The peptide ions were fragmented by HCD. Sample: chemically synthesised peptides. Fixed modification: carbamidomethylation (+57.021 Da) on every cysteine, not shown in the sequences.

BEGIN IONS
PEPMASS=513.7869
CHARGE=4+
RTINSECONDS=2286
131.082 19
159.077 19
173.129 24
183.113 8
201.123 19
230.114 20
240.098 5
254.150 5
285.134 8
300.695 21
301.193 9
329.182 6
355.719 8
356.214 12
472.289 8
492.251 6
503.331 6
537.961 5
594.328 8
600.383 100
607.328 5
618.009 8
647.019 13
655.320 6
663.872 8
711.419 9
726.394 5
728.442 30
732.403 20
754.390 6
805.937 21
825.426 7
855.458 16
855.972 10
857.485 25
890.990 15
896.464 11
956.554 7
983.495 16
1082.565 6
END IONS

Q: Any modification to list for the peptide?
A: No reportable modification.

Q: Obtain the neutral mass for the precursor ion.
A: From (m/z − 1.00728) × 4 we get 2051.118 Da.

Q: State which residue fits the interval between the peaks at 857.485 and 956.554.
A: Gap: 99.069 | Match: valine (V) | Residue mass: 99.068

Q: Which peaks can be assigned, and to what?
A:
  503.331 y4
  600.383 y5
  300.695 y5^2+
  728.442 y6
  857.485 y7
  956.554 y8
  607.328 y10^2+
  663.872 y11^2+
  732.403 y12^2+
  805.937 y13^2+
  890.990 y15^2+
  594.328 y15^3+
  618.009 y16^3+
  647.019 y17^3+
  201.123 b2
  726.394 b7
  711.419 y6-17
  355.719 y6-18^2+
  356.214 y6-17^2+
  183.113 b2-18
  254.150 b3-18
  173.129 a2
  131.082 internal SA-28
  159.077 internal SA
  230.114 internal SAA
  285.134 internal FH
  329.182 internal SAAV

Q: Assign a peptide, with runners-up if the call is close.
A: ISAAVFHLEQVEQPLRSK
Confidence: secure

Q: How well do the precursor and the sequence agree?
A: Error +1.0 ppm vs. calculated m/z 513.7864.

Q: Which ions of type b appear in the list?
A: b2 and b7.

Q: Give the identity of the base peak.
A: mz=600.383; ion=y5; description=the last 5 residues (PLRSK), charge 1+